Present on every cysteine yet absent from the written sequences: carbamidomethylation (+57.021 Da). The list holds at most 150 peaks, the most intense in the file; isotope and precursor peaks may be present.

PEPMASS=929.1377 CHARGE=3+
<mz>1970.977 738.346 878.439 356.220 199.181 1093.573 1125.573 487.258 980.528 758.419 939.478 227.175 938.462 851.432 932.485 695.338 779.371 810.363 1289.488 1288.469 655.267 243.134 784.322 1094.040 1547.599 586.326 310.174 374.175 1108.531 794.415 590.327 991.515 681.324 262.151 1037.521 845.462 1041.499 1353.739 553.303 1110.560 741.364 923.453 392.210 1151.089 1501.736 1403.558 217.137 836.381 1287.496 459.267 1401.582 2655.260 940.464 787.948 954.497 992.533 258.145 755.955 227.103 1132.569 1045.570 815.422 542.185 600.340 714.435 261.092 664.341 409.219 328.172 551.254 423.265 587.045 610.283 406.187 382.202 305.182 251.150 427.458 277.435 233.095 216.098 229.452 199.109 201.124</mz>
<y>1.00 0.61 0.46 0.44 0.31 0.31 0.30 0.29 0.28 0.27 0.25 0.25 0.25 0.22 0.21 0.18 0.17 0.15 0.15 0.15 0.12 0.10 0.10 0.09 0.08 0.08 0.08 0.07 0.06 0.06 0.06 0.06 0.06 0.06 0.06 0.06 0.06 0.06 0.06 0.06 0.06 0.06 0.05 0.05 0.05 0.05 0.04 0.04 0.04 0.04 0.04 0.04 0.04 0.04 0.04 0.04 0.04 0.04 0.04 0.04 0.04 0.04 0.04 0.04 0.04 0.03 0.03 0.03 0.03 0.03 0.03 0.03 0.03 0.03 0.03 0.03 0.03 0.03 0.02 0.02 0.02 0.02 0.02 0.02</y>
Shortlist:
* LLEMISQPESGVM[Oxidation]NFLSVAHYLYK (90%)
Modifications: oxidation on M13
Formula: C127H197N29O37S2
Calculated mass: 2784.3867 Da
Explained intensity: 35%
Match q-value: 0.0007
Order not shown by the fragments: S6-Q7, P8-V12, M13-L16, S17-V18, A19-H20, Y23-K24
What each peak is: a2 199.181, b2 227.175, internal SVA 258.145, y2 310.174, b3 356.220, internal LEM 374.175, y3 423.265, b4 487.258, y4 586.326, b5 600.340, y6 794.415, b7 815.422, p-NH3^3 923.453, y8 980.528, y18-NH3^2 1041.499, b10-H2O 1110.560, y12 1501.736, y17 1970.977, y23-NH3 2655.260

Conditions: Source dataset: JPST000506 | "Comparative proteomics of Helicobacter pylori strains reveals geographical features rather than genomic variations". Conditions of this sample: organism: Helicobacter pylori. For digestion, trypsin was used.